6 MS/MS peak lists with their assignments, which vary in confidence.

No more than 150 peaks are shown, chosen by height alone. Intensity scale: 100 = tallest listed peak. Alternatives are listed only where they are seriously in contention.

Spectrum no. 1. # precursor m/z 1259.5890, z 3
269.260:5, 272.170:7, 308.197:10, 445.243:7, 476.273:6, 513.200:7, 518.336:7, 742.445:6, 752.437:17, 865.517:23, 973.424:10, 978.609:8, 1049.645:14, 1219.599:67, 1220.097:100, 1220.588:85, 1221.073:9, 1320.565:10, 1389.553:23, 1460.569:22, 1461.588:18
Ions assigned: 308.197 int PPL, 445.243 int PLYA, 476.273 y4, 513.200 b5-H2O, 518.336 int PPLPL, 973.424 y8, 1219.599 y22^2, 1220.097 y22^2 M+1, 1320.565 b12-H2O, 1389.553 y12
Putative IDs:
  AENTDYTEIDSVPPLPLYALLAADDDSC[Carbamidomethyl]YSSLEK picked at isotope +1 (prob. 0.60)
  none of these (prob. 0.40)

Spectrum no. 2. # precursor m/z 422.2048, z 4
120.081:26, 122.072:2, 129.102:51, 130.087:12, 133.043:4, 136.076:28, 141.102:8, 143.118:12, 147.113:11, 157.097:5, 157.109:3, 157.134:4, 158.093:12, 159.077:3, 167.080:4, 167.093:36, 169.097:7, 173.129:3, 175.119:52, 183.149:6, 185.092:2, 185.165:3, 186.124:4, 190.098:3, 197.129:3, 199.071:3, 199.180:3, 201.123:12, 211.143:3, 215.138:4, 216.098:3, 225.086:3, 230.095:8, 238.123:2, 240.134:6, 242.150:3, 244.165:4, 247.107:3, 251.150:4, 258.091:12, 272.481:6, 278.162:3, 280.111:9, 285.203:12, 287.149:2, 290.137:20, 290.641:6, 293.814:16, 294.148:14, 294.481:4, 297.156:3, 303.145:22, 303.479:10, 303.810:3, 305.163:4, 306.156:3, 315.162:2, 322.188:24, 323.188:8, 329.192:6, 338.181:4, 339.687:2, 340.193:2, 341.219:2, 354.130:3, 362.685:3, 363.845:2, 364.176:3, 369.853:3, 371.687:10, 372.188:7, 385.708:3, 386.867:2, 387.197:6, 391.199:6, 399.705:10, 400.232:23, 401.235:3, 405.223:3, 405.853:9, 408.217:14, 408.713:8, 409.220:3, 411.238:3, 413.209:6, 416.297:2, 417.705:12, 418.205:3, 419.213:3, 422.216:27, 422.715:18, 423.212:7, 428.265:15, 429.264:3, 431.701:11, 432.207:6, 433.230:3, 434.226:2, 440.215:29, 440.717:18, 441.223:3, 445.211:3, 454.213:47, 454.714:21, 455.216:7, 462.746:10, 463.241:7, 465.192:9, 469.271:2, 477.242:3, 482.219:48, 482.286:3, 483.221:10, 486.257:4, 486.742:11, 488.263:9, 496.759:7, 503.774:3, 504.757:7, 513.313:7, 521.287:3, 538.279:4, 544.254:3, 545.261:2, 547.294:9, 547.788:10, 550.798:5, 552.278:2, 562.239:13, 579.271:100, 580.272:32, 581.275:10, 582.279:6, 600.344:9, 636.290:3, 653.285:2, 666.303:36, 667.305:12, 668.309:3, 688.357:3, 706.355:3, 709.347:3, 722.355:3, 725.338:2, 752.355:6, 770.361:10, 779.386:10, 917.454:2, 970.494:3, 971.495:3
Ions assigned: 120.081 imm. F, 133.043 imm. C(cam), 157.097 int SP-CO, 157.109 y1-H2O, 158.093 y1-NH3, 167.080 int SP-H2O, 167.093 a1, 173.129 int LS-CO, 175.119 y1, 185.092 int SP, 201.123 int LS, 230.095 int PC[Carbamidomethyl]-CO, 251.150 int HL, 258.091 int PC[Carbamidomethyl], 290.137 y4^2, 290.641 y4^2 M+1, 303.145 b7^3, 303.479 b7^3 M+1, 303.810 b7^3 M+2, 305.163 y2-NH3, 306.156 y7^3, 322.188 y2, 323.188 y2 M+1, 338.181 int HLS, 369.853 b9^3, 417.705 precursor-H2O^4, 419.213 b3-H2O, 445.211 b7-H2O^2, 454.213 b7^2, 454.714 b7^2 M+1, 455.216 b7^2 M+2, 465.192 y3-NH3, 482.219 y3, 483.221 y3 M+1, 562.239 y4-NH3, 579.271 y4, 580.272 y4 M+1, 581.275 y4 M+2, 582.279 y4 M+3, 653.285 b5-H2O, 666.303 y5, 667.305 y5 M+1, 668.309 y5 M+2, 752.355 b6-H2O, 770.361 b6, 779.386 y6
Putative IDs:
  [Carbamidomethyl]-HKNM[Oxidation]SVHLSPC[Carbamidomethyl]FR (prob. 0.60)
  HK[Carbamidomethyl]NM[Oxidation]SVHLSPC[Carbamidomethyl]FR (prob. 0.05)
  H[Carbamidomethyl]KNM[Oxidation]SVHLSPC[Carbamidomethyl]FR (prob. 0.05)
  none of these (prob. 0.30)

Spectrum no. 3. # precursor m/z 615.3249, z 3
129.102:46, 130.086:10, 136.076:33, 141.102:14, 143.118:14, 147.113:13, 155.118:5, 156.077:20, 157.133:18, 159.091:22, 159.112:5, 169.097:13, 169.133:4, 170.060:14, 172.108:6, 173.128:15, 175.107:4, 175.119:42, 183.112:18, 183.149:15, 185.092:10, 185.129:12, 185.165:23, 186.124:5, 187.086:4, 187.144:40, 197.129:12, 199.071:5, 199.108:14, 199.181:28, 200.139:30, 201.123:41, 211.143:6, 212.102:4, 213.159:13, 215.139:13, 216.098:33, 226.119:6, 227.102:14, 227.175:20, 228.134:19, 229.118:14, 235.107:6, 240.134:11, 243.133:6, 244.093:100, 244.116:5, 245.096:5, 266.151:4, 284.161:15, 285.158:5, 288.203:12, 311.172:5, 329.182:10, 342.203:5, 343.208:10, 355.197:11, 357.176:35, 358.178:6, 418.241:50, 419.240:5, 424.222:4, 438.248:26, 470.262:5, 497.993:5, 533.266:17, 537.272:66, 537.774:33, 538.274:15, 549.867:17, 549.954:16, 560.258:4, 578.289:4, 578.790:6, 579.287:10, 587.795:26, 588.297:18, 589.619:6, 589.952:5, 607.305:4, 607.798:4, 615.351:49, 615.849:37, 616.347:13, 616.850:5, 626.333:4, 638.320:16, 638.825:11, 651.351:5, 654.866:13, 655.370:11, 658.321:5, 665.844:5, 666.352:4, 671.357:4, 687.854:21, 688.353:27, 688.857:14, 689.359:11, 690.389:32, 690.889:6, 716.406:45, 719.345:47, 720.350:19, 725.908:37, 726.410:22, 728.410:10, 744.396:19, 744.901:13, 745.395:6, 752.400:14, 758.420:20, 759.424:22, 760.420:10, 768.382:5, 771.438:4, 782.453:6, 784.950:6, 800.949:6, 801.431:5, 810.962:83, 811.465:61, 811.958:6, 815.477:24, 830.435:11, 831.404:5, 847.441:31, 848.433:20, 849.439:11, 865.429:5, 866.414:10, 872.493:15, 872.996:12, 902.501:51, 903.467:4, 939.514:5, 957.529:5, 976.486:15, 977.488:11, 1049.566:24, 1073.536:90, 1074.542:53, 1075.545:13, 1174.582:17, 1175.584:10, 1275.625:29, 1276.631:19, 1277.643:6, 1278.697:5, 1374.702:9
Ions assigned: 159.091 imm. W, 172.108 y3-H2O^2, 175.119 y1, 216.098 a2, 244.093 b2, 245.096 b2 M+1, 329.182 a3, 342.203 int DLI, 343.208 y3-H2O, 355.197 int PEK, 357.176 b3, 358.178 b3 M+1, 418.241 y4, 424.222 y7^2, 470.262 b4, 533.266 y5, 537.272 y9^2, 537.774 y9^2 M+1, 538.274 y9^2 M+2, 578.790 y10-H2O^2, 579.287 y10-NH3^2, 587.795 y10^2, 588.297 y10^2 M+1, 638.320 y11^2, 638.825 y11^2 M+1, 687.854 y12^2, 688.353 y12^2 M+1, 688.857 y12^2 M+2, 689.359 y12^2 M+3, 719.345 y6, 720.350 y6 M+1, 744.396 y13^2, 744.901 y13^2 M+1, 847.441 y7, 976.486 y8, 977.488 y8 M+1, 1073.536 y9, 1074.542 y9 M+1, 1075.545 y9 M+2, 1174.582 y10, 1175.584 y10 M+1, 1275.625 y11, 1276.631 y11 M+1, 1277.643 y11 M+2, 1374.702 y12
Putative IDs:
  [Carbamidomethyl]-ADLIVTTPEKWDGVSR (prob. 0.55)
  AD[Carbamidomethyl]LIVTTPEKWDGVSR (prob. 0.15)
  none of these (prob. 0.30)

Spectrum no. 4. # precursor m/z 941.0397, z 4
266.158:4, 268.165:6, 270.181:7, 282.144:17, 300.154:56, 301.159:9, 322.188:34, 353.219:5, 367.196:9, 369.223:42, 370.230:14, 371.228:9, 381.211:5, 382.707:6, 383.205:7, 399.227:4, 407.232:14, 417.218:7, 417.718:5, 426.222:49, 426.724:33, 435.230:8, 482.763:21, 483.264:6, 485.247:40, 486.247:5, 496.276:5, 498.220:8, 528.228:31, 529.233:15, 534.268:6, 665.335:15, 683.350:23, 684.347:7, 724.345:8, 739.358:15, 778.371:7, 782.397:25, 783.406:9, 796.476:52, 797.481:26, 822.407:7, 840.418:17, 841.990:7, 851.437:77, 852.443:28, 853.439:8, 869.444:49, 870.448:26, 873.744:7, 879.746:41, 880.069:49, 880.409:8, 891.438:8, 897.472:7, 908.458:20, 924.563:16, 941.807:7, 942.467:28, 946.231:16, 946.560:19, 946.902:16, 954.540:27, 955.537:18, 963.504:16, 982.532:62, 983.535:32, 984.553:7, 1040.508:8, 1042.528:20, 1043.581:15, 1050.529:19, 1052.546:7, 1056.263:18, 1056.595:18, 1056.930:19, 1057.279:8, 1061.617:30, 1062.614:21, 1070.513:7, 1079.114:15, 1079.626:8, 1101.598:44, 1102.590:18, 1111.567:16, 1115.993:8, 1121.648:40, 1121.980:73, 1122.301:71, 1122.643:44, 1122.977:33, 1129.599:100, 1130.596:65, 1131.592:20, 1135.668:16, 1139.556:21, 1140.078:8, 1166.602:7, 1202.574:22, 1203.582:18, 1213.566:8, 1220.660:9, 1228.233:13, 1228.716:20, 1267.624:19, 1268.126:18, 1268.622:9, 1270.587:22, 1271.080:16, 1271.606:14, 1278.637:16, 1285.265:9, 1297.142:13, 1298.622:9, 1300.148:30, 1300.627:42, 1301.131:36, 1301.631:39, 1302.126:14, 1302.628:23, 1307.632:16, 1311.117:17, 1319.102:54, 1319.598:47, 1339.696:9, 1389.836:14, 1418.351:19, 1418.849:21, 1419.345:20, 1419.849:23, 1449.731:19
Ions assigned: 282.144 b3-H2O, 300.154 b3, 301.159 b3 M+1, 371.228 a4, 381.211 b4-H2O, 383.205 y3-NH3, 399.227 b4, 496.276 b5, 796.476 y7, 797.481 y7 M+1, 924.563 y8, 1056.263 y28^3, 1056.595 y28^3 M+1, 1056.930 y28^3 M+2, 1061.617 y9, 1062.614 y9 M+1, 1079.114 y19^2, 1121.648 y30^3, 1121.980 y30^3 M+1, 1135.668 y20^2, 1228.233 y21^2, 1418.351 y25^2, 1418.849 y25^2 M+1, 1419.345 y25^2 M+2, 1419.849 y25^2 M+3
Putative IDs:
  EGLVPVSEDPVAIK[Carbamidomethyl]IAELLENVTLIHKPVSLQPR (prob. 0.25)
  EGLVPVSED[Carbamidomethyl]PVAIKIAELLENVTLIHKPVSLQPR (prob. 0.05)
  EGLVPVSE[Carbamidomethyl]DPVAIKIAELLENVTLIHKPVSLQPR (prob. 0.05)
  none of these (prob. 0.65)

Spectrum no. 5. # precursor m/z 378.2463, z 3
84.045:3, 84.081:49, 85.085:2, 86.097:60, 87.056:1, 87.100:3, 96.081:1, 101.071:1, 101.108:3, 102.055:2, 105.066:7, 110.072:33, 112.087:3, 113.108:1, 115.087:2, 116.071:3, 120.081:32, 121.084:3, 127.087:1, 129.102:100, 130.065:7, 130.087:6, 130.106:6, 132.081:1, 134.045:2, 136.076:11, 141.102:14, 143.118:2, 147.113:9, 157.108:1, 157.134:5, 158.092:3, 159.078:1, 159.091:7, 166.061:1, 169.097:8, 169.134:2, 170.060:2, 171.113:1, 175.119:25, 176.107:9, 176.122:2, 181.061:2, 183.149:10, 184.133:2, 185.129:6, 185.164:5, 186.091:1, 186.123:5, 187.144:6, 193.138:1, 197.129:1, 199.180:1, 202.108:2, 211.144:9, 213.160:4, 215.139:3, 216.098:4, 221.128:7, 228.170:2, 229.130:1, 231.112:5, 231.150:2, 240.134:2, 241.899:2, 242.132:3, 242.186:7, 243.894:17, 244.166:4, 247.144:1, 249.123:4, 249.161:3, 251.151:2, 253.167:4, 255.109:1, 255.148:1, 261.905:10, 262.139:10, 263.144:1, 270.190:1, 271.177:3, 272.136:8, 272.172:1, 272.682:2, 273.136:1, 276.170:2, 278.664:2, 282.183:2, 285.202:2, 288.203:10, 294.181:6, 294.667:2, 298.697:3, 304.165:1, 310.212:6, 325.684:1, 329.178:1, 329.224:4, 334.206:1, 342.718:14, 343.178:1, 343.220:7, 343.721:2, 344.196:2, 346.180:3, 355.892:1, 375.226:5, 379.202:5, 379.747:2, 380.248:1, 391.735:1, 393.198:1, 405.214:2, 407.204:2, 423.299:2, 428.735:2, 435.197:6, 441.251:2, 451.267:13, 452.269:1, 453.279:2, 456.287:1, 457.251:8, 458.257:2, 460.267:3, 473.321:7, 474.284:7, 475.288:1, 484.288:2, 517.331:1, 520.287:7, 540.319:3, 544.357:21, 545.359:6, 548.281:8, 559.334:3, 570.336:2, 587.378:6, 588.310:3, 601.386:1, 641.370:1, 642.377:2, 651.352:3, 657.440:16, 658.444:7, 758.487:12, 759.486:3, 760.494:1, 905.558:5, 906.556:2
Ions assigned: 84.081 imm. K-NH3, 85.085 imm. K-NH3 M+1, 86.097 imm. L/I, 87.100 imm. L/I M+1, 101.108 imm. K, 112.087 imm. R-NH3, 120.081 imm. F, 121.084 imm. F M+1, 157.108 y1-H2O, 158.092 y1-NH3, 175.119 y1, 176.122 y1 M+1, 211.144 b2-NH3, 228.170 b2, 270.190 y2-H2O, 271.177 y2-NH3, 272.682 y4^2, 288.203 y2, 329.224 y5^2, 453.279 y7^2, 473.321 y3, 517.331 y8^2, 544.357 y4, 545.359 y4 M+1, 657.440 y5, 658.444 y5 M+1, 758.487 y6, 759.486 y6 M+1, 760.494 y6 M+2, 905.558 y7, 906.556 y7 M+1
Putative IDs:
  VKFTLAK[Carbamidomethyl]IR (prob. 0.90)
Mass error: +3.8 ppm
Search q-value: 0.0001
Protein: Small ribosomal subunit protein uS4 (RPS9, P46781)

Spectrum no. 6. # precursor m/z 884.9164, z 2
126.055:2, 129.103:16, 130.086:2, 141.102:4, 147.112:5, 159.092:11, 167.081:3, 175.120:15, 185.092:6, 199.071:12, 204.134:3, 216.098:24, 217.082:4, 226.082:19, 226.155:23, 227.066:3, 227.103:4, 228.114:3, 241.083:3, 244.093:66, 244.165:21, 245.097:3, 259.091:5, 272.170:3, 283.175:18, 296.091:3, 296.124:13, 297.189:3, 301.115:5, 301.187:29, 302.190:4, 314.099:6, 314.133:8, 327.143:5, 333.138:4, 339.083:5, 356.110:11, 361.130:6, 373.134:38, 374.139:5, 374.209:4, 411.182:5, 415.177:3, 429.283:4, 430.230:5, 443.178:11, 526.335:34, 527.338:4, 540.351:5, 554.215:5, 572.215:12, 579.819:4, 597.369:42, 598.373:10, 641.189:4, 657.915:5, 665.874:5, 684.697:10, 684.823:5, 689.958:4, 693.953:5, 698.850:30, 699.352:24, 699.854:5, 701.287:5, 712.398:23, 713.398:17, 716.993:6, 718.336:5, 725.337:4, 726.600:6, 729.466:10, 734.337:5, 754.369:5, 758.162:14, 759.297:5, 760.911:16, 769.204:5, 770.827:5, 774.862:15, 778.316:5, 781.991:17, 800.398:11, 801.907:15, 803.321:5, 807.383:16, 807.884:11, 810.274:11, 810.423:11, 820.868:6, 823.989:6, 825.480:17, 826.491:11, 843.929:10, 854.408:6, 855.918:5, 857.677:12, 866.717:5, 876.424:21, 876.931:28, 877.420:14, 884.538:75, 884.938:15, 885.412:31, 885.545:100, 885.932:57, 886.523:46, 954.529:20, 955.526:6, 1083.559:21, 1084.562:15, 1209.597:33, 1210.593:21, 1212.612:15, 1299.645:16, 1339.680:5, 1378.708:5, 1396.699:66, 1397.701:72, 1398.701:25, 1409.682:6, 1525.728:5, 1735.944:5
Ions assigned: 129.103 y1-H2O, 130.086 y1-NH3, 147.112 y1, 216.098 a2, 226.082 b2-H2O, 226.155 y2-H2O, 227.066 b2-NH3, 244.093 b2, 244.165 y2, 245.097 b2 M+1, 296.124 int EPS-H2O, 314.133 int EPS, 356.110 b3-NH3, 373.134 b3, 374.139 b3 M+1, 429.283 y3, 443.178 int EEPS, 526.335 y4, 527.338 y4 M+1, 572.215 int PSEEE, 597.369 y5, 598.373 y5 M+1, 698.850 y12^2, 699.352 y12^2 M+1, 699.854 y12^2 M+2, 712.398 y6, 713.398 y6 M+1, 754.369 y13-H2O^2, 825.480 y7, 954.529 y8, 955.526 y8 M+1, 1083.559 y9, 1084.562 y9 M+1, 1212.612 y10, 1299.645 y11, 1396.699 y12, 1397.701 y12 M+1, 1398.701 y12 M+2, 1525.728 y13
Putative IDs:
  NEEPSEEEIDAPK[Carbamidomethyl]PK (prob. 0.65)
  none of these (prob. 0.35)

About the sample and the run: Organism of origin: Homo sapiens. Experimental condition: strain: HEK293T; material: cells; treatment: paclitaxel (mitotic arrest); time: mitosis; medium: DMEM with 10% fetal bovine serum; extract: anti-FLAG immunoprecipitation, in-gel digest. Digest: trypsin. Fragmentation: HCD; instrument: Q Exactive HF.